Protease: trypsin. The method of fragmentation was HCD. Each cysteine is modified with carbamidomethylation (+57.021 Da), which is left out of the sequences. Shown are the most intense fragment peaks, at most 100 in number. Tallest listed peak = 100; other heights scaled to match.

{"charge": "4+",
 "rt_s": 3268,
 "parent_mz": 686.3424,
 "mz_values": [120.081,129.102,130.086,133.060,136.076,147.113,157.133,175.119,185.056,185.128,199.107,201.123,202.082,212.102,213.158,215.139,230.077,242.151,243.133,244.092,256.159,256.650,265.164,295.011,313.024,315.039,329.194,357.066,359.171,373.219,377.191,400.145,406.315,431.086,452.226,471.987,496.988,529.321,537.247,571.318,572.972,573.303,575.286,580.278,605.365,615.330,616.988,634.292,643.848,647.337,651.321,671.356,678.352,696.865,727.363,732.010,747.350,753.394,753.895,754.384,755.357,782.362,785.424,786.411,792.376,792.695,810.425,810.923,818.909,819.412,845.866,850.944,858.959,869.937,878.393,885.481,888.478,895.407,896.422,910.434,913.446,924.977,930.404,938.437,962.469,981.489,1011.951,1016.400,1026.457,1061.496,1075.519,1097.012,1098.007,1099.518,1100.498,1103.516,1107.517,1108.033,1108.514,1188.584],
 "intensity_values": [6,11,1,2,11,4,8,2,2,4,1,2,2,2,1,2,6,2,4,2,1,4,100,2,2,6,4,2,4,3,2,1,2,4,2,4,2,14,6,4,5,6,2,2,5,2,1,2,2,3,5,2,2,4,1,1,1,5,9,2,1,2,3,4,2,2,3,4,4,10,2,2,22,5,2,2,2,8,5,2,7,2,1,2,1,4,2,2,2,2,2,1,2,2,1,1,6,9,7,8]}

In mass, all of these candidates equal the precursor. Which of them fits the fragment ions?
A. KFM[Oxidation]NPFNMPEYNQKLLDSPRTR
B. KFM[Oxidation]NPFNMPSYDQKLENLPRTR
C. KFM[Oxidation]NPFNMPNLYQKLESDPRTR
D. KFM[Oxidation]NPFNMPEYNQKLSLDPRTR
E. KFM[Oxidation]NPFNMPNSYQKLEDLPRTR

(C)

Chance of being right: 99%
Annotation: 175.119 is y1 | 529.321 is y4 | 265.164 is y4²⁺ | 615.330 is y10²⁺ | 696.865 is y11²⁺ | 753.394 is y12²⁺ | 810.425 is y13²⁺ | 858.959 is y14²⁺ | 572.972 is y14³⁺ | 981.489 is y16²⁺ | 212.102 is b3²⁺ | 537.247 is b4 | 634.292 is b5 | 895.407 is b7 | 1026.457 is b8 | 1107.517 is b18²⁺ | 256.159 is y4-H2O²⁺ | 256.650 is y4-NH3²⁺ | 878.393 is b7-NH3 | 215.139 is int. LE-CO | 243.133 is int. LE | 359.171 is int. NPF | 120.081 is Imm-F | 136.076 is Imm-Y | 573.303 is y14³⁺ M+1 | 810.923 is y13²⁺ M+1